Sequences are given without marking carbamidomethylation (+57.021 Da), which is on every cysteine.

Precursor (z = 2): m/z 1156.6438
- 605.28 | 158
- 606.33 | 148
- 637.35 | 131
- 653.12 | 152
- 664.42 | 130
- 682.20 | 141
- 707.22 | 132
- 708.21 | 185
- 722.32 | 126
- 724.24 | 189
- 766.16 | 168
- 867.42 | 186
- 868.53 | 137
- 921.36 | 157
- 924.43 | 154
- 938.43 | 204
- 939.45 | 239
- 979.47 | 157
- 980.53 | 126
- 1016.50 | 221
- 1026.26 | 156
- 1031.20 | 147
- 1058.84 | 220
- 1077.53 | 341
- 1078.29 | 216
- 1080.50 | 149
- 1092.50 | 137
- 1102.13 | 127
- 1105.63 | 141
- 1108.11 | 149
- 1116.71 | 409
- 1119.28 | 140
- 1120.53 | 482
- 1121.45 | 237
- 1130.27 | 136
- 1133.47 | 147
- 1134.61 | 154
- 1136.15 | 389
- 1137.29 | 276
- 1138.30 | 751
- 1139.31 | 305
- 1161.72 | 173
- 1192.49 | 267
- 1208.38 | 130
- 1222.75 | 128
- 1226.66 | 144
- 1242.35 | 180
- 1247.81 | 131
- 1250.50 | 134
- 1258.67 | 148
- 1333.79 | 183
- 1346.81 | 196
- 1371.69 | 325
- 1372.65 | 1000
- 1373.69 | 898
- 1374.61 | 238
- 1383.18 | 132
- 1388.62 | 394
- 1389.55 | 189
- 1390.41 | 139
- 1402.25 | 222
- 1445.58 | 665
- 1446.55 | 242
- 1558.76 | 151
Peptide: GLIAEAAQLGPVGGVFNLAM[Oxidation]VLR
Posterior probability: 90%
Modified residues: oxidation on M20
Molecular formula: C104H174N28O29S
Explained intensity: 23%
Bond coverage: 5 of 22
Protein's organism: Equus caballus
Order not shown by the fragments: G1-Q8, P11-V12, G13-L18, A19-R23
Interpreted peaks: 605.28 y_5; 1192.49 y_11; 1388.62 y_13; 1445.58 y_14; 1558.76 y_15; 867.42 b_9; 924.43 b_10; 1120.53 b_12; 1092.50 a_12; 979.47 y_8 or y_19++; 1121.45 b_12 13C; 1389.55 y_13 13C; 1446.55 y_14 13C

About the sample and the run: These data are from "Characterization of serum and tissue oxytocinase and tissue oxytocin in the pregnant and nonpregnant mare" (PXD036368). This one is from Equus caballus. Protease used: trypsin. Data were collected on Orbitrap Fusion. The fragment scans are low resolution (about ±0.5 m/z).